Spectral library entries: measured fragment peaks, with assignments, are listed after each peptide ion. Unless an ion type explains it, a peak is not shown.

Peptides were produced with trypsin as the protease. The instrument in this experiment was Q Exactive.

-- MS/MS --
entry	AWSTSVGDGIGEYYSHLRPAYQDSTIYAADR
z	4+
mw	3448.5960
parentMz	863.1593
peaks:
- 110.072 <10> imm H
- 136.076 <19> imm Y
- 159.092 <31> imm W
- 159.113 <16> internal-SV-CO
- 161.092 <8> internal-ST-CO
- 171.077 <13> internal-ST-H2O
- 175.119 <40> y1
- 187.107 <10> internal-SV
- 189.087 <13> internal-ST
- 230.077 <10> internal-GDG
- 230.129 <71> a2
- 258.127 <71> b2
- 276.118 <6> internal-STS
- 327.141 <6> b3-H2O
- 329.144 <6> internal-VGDG
- 343.162 <7> internal-GDGI
- 345.155 <10> b3
- 357.181 <11> internal-GIGE
- 428.194 <9> b4-H2O
- 432.221 <10> y4
- 515.224 <6> b5-H2O
- 595.283 <19> y5
- 708.372 <7> y6
- 813.897 <18> y14^2
- 826.056 <14> y21^3
- 870.440 <17> y15^2
- 882.769 <14> y23^3
- 896.449 <21> y8
- 921.112 <6> y24^3
- 938.973 <18> y16^2
- 973.134 <14> y26^3
- 982.488 <34> y17^2
- 1002.148 <11> y27^3
- 1011.478 <8> y9
- 1064.017 <33> y18^2
- 1145.557 <39> y19^2
- 1210.076 <14> y20^2
- 1229.576 <7> y21-H2O^2
- 1238.577 <100> y21^2
- 1295.130 <10> y22^2
- 1323.637 <27> y23^2
- 1381.156 <9> y24^2
- 1409.655 <33> y25^2
- 1470.692 <9> y13
Certainty: secure, 99%

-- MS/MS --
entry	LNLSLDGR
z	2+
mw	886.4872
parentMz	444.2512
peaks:
- 158.092 <11> y1-NH3
- 173.129 <10> internal-LS-CO
- 175.119 <34> y1
- 183.113 <52> internal-LS-H2O
- 200.140 <93> a2
- 201.123 <15> internal-LS
- 211.108 <32> b2-NH3
- 215.115 <7> y2-NH3
- 228.135 <71> b2
- 229.118 <6> internal-LD
- 232.141 <100> y2
- 324.193 <5> b3-NH3
- 347.168 <18> y3
- 460.252 <33> y4
- 547.284 <78> y5
- 660.375 <87> y6
- 757.388 <14> y7-NH3
- 774.410 <33> y7
Certainty: secure, 99%

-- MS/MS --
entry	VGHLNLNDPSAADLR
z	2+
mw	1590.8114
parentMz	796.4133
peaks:
- 110.072 <47> imm H
- 129.103 <7> a2
- 175.119 <17> y1
- 195.089 <7> internal-GH
- 223.155 <8> internal-HL-CO
- 251.150 <11> internal-HL
- 276.146 <7> b3-H2O
- 288.203 <74> y2
- 294.156 <73> b3
- 308.171 <5> internal-GHL
- 379.245 <12> a4
- 407.240 <18> b4
- 504.255 <12> b5-NH3
- 521.284 <14> b5
- 593.293 <41> y11^2
- 634.370 <9> b6
- 718.369 <11> y13^2
- 729.389 <100> y7
- 787.904 <8> precursor-NH3^2
- 844.415 <10> y8
- 863.438 <14> b8
- 958.461 <23> y9
- 1071.546 <14> y10
- 1168.559 <6> y11-NH3
- 1185.588 <37> y11
- 1298.672 <19> y12
- 1304.621 <5> b13
Certainty: secure, 99%

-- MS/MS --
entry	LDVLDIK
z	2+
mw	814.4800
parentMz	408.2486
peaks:
- 129.103 <21> y1-H2O
- 130.087 <12> y1-NH3
- 147.113 <35> y1
- 185.166 <7> internal-VL-CO
- 187.108 <15> internal-DV-CO
- 201.124 <100> a2
- 213.161 <7> internal-VL
- 215.102 <25> internal-DV
- 229.119 <36> b2
- 242.186 <5> y2-H2O
- 260.197 <57> y2
- 310.178 <1> b3-H2O
- 328.187 <39> b3
- 342.203 <3> internal-LDI
- 357.214 <1> y3-H2O
- 413.280 <5> a4
- 441.272 <3> b4
- 443.215 <30> internal-DVLD
- 684.399 <2> y6-H2O
- 702.404 <44> y6
Certainty: secure, 98%

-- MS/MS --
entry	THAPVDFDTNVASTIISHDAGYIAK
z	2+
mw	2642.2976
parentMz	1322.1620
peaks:
- 110.072 <6> imm H
- 218.151 <6> y2
- 239.114 <80> b2
- 292.140 <11> b3-H2O
- 310.151 <100> b3
- 331.234 <7> y3
- 383.192 <8> internal-APVD
- 506.273 <10> b5
- 551.320 <10> y5
- 574.252 <12> internal-PVDFD
- 621.300 <16> b6
- 737.386 <13> y7
- 768.368 <8> b7
- 857.415 <5> y8-NH3
- 874.443 <14> y8
- 883.396 <14> b8
- 961.475 <31> y9
- 1074.558 <17> y10
- 1098.489 <7> b10
- 1157.055 <11> b22^2
- 1158.574 <8> y22-H2O^2
- 1167.594 <21> y22^2
- 1187.643 <7> y11
- 1197.557 <13> b11
- 1203.109 <15> y23^2
- 1213.596 <6> b23^2
- 1268.592 <9> b12
- 1288.691 <8> y12
- 1313.148 <5> precursor-H2O^2
- 1313.655 <12> precursor-NH3^2
- 1375.722 <16> y13
- 1446.759 <23> y14
- 1545.818 <6> y15
- 1551.741 <4> b15-H2O
- 1569.762 <4> b15
- 1659.873 <6> y16
- 1682.842 <5> b16
- 1760.925 <9> y17
- 1875.965 <5> y18
Certainty: secure, 99%

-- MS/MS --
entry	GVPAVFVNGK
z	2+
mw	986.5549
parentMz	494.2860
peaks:
- 120.081 <10> imm F
- 129.102 <76> a2
- 130.086 <10> y1-NH3
- 141.102 <92> internal-PA-CO
- 143.118 <100> internal-AV-CO
- 147.113 <19> y1
- 157.097 <12> b2
- 169.097 <94> internal-PA
- 171.113 <40> internal-AV
- 186.124 <6> y2-H2O
- 187.108 <22> y2-NH3
- 204.134 <17> y2
- 214.118 <3> internal-VN
- 219.148 <6> internal-VF-CO
- 247.144 <13> internal-VF
- 268.166 <29> internal-VPA
- 301.150 <15> y3-NH3
- 318.178 <52> y3
- 400.220 <8> y4-NH3
- 415.235 <16> internal-PAVF
- 416.240 <60> y8^2
- 514.301 <3> internal-PAVFV
- 547.290 <7> y5-NH3
- 564.315 <57> y5
- 646.357 <5> y6-NH3
- 663.383 <68> y6
- 717.395 <5> y7-NH3
- 734.419 <63> y7
- 831.475 <18> y8
Certainty: secure, 99%